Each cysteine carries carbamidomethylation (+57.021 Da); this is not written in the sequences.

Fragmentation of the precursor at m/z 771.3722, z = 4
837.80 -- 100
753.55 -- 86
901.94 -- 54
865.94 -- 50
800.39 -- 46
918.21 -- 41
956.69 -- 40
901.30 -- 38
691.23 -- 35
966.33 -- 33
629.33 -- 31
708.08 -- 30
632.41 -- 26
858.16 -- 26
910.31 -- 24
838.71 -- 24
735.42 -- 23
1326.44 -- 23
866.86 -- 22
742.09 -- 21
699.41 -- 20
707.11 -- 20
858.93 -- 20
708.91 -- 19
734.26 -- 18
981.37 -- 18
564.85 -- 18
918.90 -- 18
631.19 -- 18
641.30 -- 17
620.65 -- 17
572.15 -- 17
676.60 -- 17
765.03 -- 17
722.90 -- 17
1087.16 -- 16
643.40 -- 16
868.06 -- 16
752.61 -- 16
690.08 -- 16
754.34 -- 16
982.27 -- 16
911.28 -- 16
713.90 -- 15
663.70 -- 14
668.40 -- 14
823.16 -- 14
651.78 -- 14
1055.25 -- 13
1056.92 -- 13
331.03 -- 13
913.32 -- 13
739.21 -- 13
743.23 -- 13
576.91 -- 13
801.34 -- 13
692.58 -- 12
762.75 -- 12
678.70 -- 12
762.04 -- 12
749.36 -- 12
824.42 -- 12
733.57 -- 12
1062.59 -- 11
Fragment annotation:
564.85	y10++
629.33	y11++
765.03	y14++
800.39	y15++
865.94	y16++
901.30	y17++
966.33	y18++
1087.16	y20++
837.80	y23+++
918.21	y26+++
956.69	y27+++
331.03	b3
572.15	b6
910.31	b9
576.91	b11++
913.32	b18++
1056.92	b21++
733.57	b14-H2O++
641.30	b12++ or a7
911.28	b9 isotope
Peptide call: SKDPGSPQLNQEAMADGVEGTPWSAEKPR
Chance of being right: 0.99
Modifications: none
Elemental formula: C130H204N38O47S
Theoretical neutral mass: 3081.4462 Da
Intensity explained: 39%
Bonds covered: 12 of 28
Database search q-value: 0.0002

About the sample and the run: Peptides were produced with trypsin as the protease. Fragmentation technique: CID. MS2 resolution: low (0.5 m/z tolerance).